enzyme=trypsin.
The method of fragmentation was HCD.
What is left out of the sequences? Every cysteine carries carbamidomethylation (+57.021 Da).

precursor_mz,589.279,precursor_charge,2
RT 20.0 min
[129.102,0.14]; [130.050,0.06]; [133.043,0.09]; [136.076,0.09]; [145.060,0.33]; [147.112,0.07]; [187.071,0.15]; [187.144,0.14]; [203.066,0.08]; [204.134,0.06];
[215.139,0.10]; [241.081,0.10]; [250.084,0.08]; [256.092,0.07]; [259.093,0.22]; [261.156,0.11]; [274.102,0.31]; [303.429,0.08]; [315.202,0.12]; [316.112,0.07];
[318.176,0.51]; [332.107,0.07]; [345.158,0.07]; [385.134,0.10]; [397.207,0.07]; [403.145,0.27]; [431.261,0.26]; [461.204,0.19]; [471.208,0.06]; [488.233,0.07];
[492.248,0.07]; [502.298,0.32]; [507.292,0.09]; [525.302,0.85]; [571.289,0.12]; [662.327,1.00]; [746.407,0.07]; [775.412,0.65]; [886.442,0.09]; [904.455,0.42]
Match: SGEEICALGGGK
ID confidence: 99%
Modified residues: only the fixed ones | Chemical formula: C47H80N14O19S | Cleavages seen: 10 of 11 | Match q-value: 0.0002 | Measured neutral mass: 1176.543 Da
Peak identities: 129.102 (y1-H2O), 133.043 (C(cam) immonium), 145.060 (b2), 147.112 (y1), 187.071 (int. GE), 204.134 (y2), 241.081 (int. EE-H2O), 256.092 (b3-H2O), 259.093 (int. EE), 261.156 (y3), 274.102 (b3), 316.112 (int. GEE), 318.176 (y4), 345.158 (int. ICA), 385.134 (b4-H2O), 403.145 (b4), 431.261 (y5), 502.298 (y6), 662.327 (y7), 775.412 (y8), 886.442 (y9-H2O), 904.455 (y9)